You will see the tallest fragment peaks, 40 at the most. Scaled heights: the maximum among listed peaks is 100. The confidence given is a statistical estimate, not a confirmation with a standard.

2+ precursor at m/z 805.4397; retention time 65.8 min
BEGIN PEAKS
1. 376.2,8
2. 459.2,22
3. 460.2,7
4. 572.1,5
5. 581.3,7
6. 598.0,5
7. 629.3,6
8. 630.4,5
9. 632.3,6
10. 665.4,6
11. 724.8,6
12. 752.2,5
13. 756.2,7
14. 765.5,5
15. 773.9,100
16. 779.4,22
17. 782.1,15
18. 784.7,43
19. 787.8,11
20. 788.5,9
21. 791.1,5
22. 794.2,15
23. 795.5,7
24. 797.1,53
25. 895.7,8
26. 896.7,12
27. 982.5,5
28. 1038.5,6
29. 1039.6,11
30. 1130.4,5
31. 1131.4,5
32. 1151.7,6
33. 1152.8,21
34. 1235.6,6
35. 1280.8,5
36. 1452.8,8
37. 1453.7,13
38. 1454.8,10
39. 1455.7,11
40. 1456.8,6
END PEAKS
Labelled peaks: 376.2 y1 +K(+229.16); 632.3 y3 +QQ; 795.5 y4 +Y; 1038.5 y6 +GW; 1151.7 y7 +L; 459.2 b2 +(+229.16)-ND; 629.3 b4 +LG; 460.2 b2 13C
Ranking:
1. (+229.16)-NDLGWYQQK(+229.16) [0.99]
Precursor error: -1.1 ppm
Bonds covered: 6 of 8
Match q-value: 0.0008
Observed mass: 1608.865 Da
Order not shown by the fragments: N1-D2

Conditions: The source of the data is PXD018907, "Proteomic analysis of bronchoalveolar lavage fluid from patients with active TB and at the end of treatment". The material is from Homo sapiens. Experimental condition: material: bronchoalveolar lavage fluid supernatant; mixed groups: active TB pretreatment and end of treatment in one TMT set; extract: albumin and IgG depleted, C18 StageTip fractionated peptides; fraction: fraction 6. Proteins were proteolysed with trypsin. Mass spectrometer: Orbitrap Fusion Lumos. Fragmentation method: CID. Expect fragment mass errors of up to 0.5 m/z.